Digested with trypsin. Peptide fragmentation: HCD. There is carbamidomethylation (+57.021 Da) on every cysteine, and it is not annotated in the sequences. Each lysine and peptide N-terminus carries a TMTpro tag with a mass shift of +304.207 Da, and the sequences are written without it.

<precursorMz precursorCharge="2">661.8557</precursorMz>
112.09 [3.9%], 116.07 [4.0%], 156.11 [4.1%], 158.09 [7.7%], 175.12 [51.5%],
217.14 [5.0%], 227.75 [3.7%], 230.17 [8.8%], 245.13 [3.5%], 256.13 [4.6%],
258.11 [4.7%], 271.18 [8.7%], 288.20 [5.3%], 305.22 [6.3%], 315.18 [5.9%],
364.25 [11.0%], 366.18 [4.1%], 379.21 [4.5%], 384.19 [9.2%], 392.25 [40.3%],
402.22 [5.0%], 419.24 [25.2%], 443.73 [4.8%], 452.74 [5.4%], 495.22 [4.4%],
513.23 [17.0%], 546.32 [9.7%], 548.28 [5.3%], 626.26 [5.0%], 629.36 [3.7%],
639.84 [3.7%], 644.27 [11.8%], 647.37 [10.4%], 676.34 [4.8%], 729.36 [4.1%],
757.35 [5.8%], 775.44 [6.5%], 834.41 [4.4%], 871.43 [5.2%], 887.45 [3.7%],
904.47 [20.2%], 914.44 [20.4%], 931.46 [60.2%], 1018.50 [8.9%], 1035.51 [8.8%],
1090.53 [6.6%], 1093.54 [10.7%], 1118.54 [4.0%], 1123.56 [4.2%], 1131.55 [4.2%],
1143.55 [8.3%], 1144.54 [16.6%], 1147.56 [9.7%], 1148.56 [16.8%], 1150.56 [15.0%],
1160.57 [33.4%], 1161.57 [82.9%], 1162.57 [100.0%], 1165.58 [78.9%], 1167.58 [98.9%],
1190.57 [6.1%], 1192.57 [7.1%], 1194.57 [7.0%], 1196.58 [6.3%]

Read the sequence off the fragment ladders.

The 2+ precursor ion, m/z 661.8557, has neutral mass 1321.697 Da.

Series: y; read from: C-terminus; start: water plus a proton (19.018):
y1 175.12: +156.10 = R
y2 288.20: +113.08 = L/I
y3 419.24: +131.04 = M
y4 548.28: +129.04 = E
y5 676.34: +128.06 = Q
y7 834.41: +158.07 = possibly A + S, or G + T (order not shown)
y8 931.46: +97.05 = P
End of the y ladder to MH+: 391.24 = S with the terminal +304.21

We read the b series from the N-terminus, starting from a proton (1.007):
b1 392.25: +391.24 = S with the terminal +304.21
b3 546.32: +154.07 = possibly G + P (order not shown)
b4 647.37: +101.05 = T
b6 904.47: +257.10 = possibly A + W, or C(+57.02) + P, or E + Q (order not shown)
b7 1035.51: +131.04 = M
Subtracting water and the last b ion from MH+: 269.18 = possibly L/I + R (order not shown)

The complement of y 834.41 lies 57.02 from b 546.32: G

The peptide assignment is SPGTQEMLR, for which the calculated mass is 1321.698 Da. Telling L from I takes more than these masses.

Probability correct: 99%
Fragment assignments:
112.09 → imm R-17
158.09 → y1-17
175.12 → y1
256.13 → internal PGT
271.18 → y2-17
288.20 → y2
305.22 → cleaved tag
364.25 → a1
384.19 → internal PGTQ
392.25 → b1
402.22 → y3-17
419.24 → y3
513.23 → internal PGTQE
546.32 → b3
548.28 → y4
629.36 → b4-18
644.27 → internal PGTQEM
647.37 → b4
676.34 → y5
834.41 → y7
887.45 → b6-17
904.47 → b6
914.44 → y8-17
931.46 → y8
1035.51 → b7
1131.55 → b8-17